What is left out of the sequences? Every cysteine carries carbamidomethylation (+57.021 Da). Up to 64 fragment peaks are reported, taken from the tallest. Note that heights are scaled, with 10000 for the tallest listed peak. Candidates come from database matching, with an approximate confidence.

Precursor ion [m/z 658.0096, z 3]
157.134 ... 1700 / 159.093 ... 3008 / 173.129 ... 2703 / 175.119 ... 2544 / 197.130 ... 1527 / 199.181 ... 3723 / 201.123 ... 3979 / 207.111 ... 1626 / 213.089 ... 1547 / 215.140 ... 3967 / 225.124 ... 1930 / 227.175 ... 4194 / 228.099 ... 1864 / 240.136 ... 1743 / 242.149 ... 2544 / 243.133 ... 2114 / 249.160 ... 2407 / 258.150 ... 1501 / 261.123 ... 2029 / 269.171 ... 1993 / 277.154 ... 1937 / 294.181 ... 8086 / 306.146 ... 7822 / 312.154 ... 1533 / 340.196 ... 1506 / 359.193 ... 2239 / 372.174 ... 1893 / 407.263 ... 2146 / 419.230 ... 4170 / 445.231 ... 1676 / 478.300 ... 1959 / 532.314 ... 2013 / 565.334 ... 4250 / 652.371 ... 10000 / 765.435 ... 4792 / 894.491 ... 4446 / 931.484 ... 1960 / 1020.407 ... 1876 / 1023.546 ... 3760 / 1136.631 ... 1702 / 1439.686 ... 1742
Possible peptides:
1. AAYLLGCSLEELSSAIFK [very strong]
Modifications: only the fixed ones
Molecular formula: C89H142N20O28S
Cleavages seen: 11 of 17
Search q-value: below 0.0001
Protein: Unconventional myosin-XVIIIa (MYO18A, Q92614)
Location: 698-715
Species: Homo sapiens
Neutral mass: 1971.007 Da
Residues whose order the peaks leave open: A1-Y3, G6-S8, E11-L12, F17-K18
Peak labels: 173.129 is internal-SL-CO | 199.181 is internal-LL-CO | 201.123 is internal-SL | 215.140 is internal-LE-CO | 225.124 is internal-LE-H2O | 227.175 is internal-LL | 243.133 is internal-LE | 277.154 is y(2)-NH3 | 294.181 is y(2) | 306.146 is b(3) | 359.193 is internal-LSSA | 407.263 is y(3) | 419.230 is b(4) | 478.300 is y(4) | 532.314 is b(5) | 565.334 is y(5) | 652.371 is y(6) | 894.491 is y(8) | 931.484 is b(9)-H2O | 1023.546 is y(9) | 1136.631 is y(10)

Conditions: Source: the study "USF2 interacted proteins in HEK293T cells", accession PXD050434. The sample was obtained from Homo sapiens. Sample conditions: strain: HEK293T; material: cells; genotype: overexpression of GFP-USF2; treatment: GFP-Trap pull-down (bait GFP-USF2); extract: GFP-Trap eluate. Digested with trypsin. Instrument used: Orbitrap Exploris 240. Fragmentation used: HCD.